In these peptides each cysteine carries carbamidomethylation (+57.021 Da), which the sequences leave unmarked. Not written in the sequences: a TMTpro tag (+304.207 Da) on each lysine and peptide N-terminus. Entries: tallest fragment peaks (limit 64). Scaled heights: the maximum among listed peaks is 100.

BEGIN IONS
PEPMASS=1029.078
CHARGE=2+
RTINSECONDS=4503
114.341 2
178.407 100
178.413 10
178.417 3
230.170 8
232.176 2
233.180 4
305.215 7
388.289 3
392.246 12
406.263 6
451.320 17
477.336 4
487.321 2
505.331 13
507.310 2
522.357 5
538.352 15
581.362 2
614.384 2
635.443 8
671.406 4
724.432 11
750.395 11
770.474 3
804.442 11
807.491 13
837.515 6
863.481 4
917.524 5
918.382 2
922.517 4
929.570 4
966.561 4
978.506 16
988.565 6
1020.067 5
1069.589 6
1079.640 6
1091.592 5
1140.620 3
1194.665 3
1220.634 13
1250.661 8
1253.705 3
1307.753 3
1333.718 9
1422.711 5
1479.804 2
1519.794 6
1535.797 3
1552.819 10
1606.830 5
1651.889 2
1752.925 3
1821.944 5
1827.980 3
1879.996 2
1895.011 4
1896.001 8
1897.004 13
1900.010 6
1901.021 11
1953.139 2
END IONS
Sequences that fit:
* TTAGDIDIELWSK (almost certain, 99%)
Mods: only the fixed ones | Formula: C80[13C]14H151N17[15N]4O29 | Calculated mass: 2056.1338 Da | Intensity explained: 33% | Bond coverage: 11 of 12 | Source protein: Spliceosome-associated protein CWC27 homolog (CWC27, Q6UX04) | Protein's organism: Homo sapiens | Order not shown by the fragments: G4-D5
Interpreted peaks:
* 451.320 = y(1)
* 978.506 = b(7)
* 538.352 = y(2)
* 1220.634 = b(9)
* 750.395 = b(5)
* 724.432 = y(3)
* 1333.718 = b(10)
* 305.215 = cleaved tag
* 406.263 = b(1)
* 837.515 = y(4)
* 1079.640 = y(6)
* 1519.794 = b(11)
* 1606.830 = b(12)
* 1091.592 = b(8)
* 1020.067 = precursor-H2O++
* 863.481 = b(6)
* 966.561 = y(5)
* 1307.753 = y(8)
* 1194.665 = y(7)
* 1479.804 = y(10)
* 507.310 = b(2)
* 1651.889 = y(12)

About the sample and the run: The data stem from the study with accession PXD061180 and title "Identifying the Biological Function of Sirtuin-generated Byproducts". Organism: Homo sapiens. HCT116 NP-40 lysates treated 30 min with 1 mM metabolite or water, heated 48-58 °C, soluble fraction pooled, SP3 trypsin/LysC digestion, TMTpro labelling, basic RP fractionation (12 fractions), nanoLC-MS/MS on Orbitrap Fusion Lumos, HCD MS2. The sample: strain: HCT116; material: cell lysate; extract: soluble fraction after 48-58 °C heat gradient; multiplexed treatments: water control, O-acetyl-ADP-ribose, ADP-ribose, nicotinamide, NAD, AMP (1 mM each). Digestion protease: trypsin. Instrument = Orbitrap Fusion Lumos; fragmentation = HCD.